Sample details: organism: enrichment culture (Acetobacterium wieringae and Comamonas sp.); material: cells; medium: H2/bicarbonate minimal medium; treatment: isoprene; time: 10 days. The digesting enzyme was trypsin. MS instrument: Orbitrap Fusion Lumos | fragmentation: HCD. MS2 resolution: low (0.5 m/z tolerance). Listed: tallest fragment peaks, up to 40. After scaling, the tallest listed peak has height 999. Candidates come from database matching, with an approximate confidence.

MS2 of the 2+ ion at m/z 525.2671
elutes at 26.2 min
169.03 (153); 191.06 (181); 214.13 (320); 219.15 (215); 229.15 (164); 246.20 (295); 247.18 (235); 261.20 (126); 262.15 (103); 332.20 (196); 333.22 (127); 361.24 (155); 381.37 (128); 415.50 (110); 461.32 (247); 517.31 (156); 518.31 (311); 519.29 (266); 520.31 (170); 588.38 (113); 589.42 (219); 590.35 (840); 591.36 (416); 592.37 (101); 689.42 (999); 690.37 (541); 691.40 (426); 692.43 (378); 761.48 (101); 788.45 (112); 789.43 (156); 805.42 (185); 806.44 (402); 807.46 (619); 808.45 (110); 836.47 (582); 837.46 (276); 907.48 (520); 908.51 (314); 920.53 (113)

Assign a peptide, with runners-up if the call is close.
1. AAAFVEEANK, probability 99%

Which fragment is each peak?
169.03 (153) unassigned; 191.06 (181) unassigned; 214.13 (320) b(3); 219.15 (215) unassigned; 229.15 (164) unassigned; 246.20 (295) unassigned; 247.18 (235) unassigned; 261.20 (126) y(2); 262.15 (103) unassigned; 332.20 (196) y(3); 333.22 (127) unassigned; 361.24 (155) b(4); 381.37 (128) unassigned; 415.50 (110) unassigned; 461.32 (247) y(4); 517.31 (156) unassigned; 518.31 (311) unassigned; 519.29 (266) unassigned; 520.31 (170) unassigned; 588.38 (113) unassigned; 589.42 (219) b(6); 590.35 (840) y(5); 591.36 (416) y(5) M+1; 592.37 (101) unassigned; 689.42 (999) y(6); 690.37 (541) y(6) M+1; 691.40 (426) unassigned; 692.43 (378) unassigned; 761.48 (101) a(8); 788.45 (112) unassigned; 789.43 (156) b(8); 805.42 (185) unassigned; 806.44 (402) unassigned; 807.46 (619) unassigned; 808.45 (110) unassigned; 836.47 (582) y(7); 837.46 (276) y(7) M+1; 907.48 (520) y(8); 908.51 (314) y(8) M+1; 920.53 (113) unassigned

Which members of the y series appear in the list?
y2, y3, y4, y5, y6, y7 and y8.